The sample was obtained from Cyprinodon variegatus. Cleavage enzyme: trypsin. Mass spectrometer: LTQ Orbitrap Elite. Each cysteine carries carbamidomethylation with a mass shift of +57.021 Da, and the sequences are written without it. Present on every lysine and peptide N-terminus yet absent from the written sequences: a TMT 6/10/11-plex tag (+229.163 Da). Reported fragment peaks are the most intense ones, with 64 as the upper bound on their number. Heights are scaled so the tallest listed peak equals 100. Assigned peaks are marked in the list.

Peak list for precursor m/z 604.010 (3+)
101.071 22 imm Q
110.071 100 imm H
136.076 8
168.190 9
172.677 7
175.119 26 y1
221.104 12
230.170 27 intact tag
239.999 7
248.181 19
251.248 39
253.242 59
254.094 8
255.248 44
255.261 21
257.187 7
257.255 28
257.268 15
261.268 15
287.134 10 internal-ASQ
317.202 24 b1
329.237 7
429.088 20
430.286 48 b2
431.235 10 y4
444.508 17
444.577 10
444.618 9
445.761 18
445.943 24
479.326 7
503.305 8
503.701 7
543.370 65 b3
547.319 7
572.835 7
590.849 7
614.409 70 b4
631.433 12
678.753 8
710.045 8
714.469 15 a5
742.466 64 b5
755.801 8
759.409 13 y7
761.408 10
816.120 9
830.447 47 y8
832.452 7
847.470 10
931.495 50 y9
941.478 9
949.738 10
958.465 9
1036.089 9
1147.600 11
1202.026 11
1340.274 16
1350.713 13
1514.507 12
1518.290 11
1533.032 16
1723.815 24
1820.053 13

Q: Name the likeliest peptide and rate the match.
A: SLIAQHTASQLAGQR (prob. 0.99)

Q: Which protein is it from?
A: Hydroxymethylglutaryl-CoA synthase (A0A3Q2EHD3), residues 395 to 409.

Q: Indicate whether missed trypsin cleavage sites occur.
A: None present.

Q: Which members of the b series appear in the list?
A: b1, b2, b3, b4 and b5.